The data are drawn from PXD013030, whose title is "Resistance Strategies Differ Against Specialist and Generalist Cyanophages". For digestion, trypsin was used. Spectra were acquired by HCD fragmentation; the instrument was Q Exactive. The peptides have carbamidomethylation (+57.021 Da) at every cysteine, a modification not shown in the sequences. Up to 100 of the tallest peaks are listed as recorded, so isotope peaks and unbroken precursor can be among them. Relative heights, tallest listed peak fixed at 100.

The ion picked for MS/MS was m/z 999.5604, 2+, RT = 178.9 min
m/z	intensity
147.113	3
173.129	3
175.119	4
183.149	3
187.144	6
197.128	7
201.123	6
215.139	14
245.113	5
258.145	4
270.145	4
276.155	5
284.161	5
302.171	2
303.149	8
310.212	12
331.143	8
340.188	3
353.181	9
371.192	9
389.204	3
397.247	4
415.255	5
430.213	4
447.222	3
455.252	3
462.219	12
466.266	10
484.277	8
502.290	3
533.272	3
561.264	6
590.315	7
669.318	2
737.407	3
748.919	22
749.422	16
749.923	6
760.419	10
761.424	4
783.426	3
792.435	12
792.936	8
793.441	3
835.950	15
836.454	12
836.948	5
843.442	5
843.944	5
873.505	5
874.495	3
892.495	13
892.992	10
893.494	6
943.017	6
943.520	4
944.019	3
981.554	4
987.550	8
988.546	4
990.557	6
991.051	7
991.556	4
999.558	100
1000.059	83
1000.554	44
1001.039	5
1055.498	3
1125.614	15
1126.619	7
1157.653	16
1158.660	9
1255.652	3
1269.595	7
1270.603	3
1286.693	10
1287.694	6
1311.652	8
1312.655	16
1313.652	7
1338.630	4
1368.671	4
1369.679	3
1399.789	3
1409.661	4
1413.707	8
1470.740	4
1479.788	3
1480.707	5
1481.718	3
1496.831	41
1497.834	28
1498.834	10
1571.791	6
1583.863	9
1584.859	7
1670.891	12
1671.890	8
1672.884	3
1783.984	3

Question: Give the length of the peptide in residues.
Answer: Number of residues: 19.

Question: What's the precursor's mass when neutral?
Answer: The neutral mass is 1997.106 Da, from (m/z − 1.00728) × 2.

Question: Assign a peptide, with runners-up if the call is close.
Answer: ITISSPIEGLNLGLKGEEK (very strong, 99%)

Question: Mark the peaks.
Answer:
147.113 y1
173.129 internal IS-CO
187.144 a2
197.128 b2-H2O
201.123 internal IS
215.139 b2
258.145 y2-H2O
276.155 y2
284.161 internal TIS-H2O
302.171 internal TIS
310.212 b3-H2O
340.188 internal PIE
389.204 internal TISS
397.247 b4-H2O
415.255 b4
462.219 y4
484.277 b5-H2O
502.290 b5
590.315 y5
748.919 y14++
749.422 y14++ M+1
749.923 y14++ M+2
760.419 y7
761.424 y7 M+1
783.426 y15-H2O++
792.435 y15++
792.936 y15++ M+1
793.441 y15++ M+2
835.950 y16++
836.454 y16++ M+1
836.948 y16++ M+2
873.505 y8
892.495 y17++
892.992 y17++ M+1
893.494 y17++ M+2
943.017 y18++
943.520 y18++ M+1
944.019 y18++ M+2
987.550 y9
988.546 y9 M+1
990.557 p-H2O++
991.051 p-H2O++ M+1
991.556 p-H2O++ M+2
999.558 p++
1000.059 p++ M+1
1000.554 p++ M+2
1125.614 b11
1126.619 b11 M+1
1157.653 y11
1158.660 y11 M+1
1286.693 y12
1287.694 y12 M+1
1399.789 y13
1496.831 y14
1497.834 y14 M+1
1498.834 y14 M+2
1583.863 y15
1584.859 y15 M+1
1670.891 y16
1671.890 y16 M+1
1672.884 y16 M+2
1783.984 y17